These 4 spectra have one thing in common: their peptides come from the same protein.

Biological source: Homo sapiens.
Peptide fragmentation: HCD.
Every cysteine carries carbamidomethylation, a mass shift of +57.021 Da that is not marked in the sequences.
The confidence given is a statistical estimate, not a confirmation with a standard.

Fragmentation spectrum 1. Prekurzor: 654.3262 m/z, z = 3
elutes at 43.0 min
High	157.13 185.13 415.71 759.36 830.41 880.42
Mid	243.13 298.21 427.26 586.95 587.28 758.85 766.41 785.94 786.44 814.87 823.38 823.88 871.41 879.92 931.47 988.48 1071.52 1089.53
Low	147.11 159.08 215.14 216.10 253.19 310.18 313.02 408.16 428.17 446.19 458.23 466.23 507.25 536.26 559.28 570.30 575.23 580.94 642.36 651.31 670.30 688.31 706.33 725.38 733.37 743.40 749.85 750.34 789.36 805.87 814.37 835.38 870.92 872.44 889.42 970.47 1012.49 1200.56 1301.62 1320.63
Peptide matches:
1) AIIESQTETGTPYM(ox)LYK (0.99)
Marked peaks:
147.11	y1
310.18	y2
570.30	y4
830.41	y6
415.71	y6^2
931.47	y7
466.23	y7^2
988.48	y8
1089.53	y9
185.13	b2
298.21	b3
427.26	b4
743.40	b7
872.44	b8
766.41	y6-CH4SO
970.47	y8-H2O
1071.52	y9-H2O
536.26	y9-H2O^2
1200.56	y10-H2O
651.31	y11-H2O^2
758.85	y13-H2O^2
823.38	y14-H2O^2
823.88	y14-NH3^2
879.92	y15-H2O^2
880.42	y15-NH3^2
725.38	b7-H2O
1012.49	b10-H2O
157.13	a2
159.08	internal TG
215.14	internal IE-CO
216.10	internal SQ
243.13	internal IE
408.16	internal PYM(ox)
446.19	internal ESQT
458.23	internal IESQ
759.36	y13-H2O^2 iso1

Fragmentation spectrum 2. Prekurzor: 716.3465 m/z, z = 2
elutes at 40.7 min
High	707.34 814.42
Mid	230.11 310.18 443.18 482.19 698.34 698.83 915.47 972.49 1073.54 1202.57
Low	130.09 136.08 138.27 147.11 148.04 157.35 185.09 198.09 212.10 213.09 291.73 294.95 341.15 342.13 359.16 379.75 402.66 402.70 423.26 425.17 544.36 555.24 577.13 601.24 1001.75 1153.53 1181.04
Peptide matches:
1) QTETGTPYMLYK (0.99)
Marked peaks:
147.11	y1
310.18	y2
423.26	y3
814.42	y6
915.47	y7
972.49	y8
1073.54	y9
1202.57	y10
230.11	b2
359.16	b3
130.09	y1-NH3
212.10	b2-H2O
213.09	b2-NH3
341.15	b3-H2O
342.13	b3-NH3
443.18	b4-NH3
601.24	b6-NH3
707.34	precursor-H2O^2
136.08	Y immonium

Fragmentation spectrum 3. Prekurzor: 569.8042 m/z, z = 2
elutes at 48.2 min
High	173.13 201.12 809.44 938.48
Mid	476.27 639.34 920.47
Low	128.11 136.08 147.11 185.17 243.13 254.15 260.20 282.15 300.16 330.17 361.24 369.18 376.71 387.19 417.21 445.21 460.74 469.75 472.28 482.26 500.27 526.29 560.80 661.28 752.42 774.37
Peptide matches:
1) SIEGIYDTLK (0.99)
Marked peaks:
147.11	y1
260.20	y2
361.24	y3
476.27	y4
639.34	y5
752.42	y6
376.71	y6^2
809.44	y7
938.48	y8
469.75	y8^2
526.29	y9^2
201.12	b2
330.17	b3
387.19	b4
500.27	b5
920.47	y8-H2O
460.74	y8-H2O^2
369.18	b4-H2O
482.26	b5-H2O
173.13	a2
472.28	a5
560.80	precursor-H2O^2
243.13	internal IE
282.15	internal IEG-H2O
300.16	internal IEG
136.08	Y immonium

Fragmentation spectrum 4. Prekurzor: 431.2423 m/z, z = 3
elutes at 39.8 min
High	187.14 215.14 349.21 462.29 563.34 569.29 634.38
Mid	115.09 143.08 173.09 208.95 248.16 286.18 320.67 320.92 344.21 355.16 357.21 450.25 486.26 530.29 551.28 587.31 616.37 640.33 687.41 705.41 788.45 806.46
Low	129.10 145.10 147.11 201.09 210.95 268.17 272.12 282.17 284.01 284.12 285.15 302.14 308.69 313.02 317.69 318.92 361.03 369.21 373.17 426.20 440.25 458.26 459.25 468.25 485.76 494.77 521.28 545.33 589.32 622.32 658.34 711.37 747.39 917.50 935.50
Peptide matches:
1) TLAAETAATLTTK (0.99)
Marked peaks:
147.11	y1
248.16	y2
349.21	y3
462.29	y4
563.34	y5
282.17	y5^2
634.38	y6
317.69	y6^2
705.41	y7
806.46	y8
935.50	y9
215.14	b2
286.18	b3
357.21	b4
486.26	b5
587.31	b6
658.34	b7
129.10	y1-H2O
545.33	y5-H2O
616.37	y6-H2O
308.69	y6-H2O^2
687.41	y7-H2O
344.21	y7-H2O^2
788.45	y8-H2O
917.50	y9-H2O
459.25	y9-H2O^2
494.77	y10-H2O^2
530.29	y11-H2O^2
268.17	b3-H2O
569.29	b6-H2O
640.33	b7-H2O
711.37	b8-H2O
187.14	a2
458.26	a5
115.09	internal AA-CO
143.08	internal AA
145.10	internal TA-CO
173.09	internal TA
201.09	internal AE
272.12	internal AAE
284.12	internal AET-H2O
302.14	internal AET
373.17	internal AAET

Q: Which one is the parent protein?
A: Ribonucleoside-diphosphate reductase large subunit (RRM1, P23921).

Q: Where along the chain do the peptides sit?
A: TLAAETAATLTTK (58-70), SIEGIYDTLK (227-236), AIIESQTETGTPYMLYK (392-408), QTETGTPYMLYK (397-408).

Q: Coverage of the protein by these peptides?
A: The protein has 792 residues and they cover 40 of them (5%).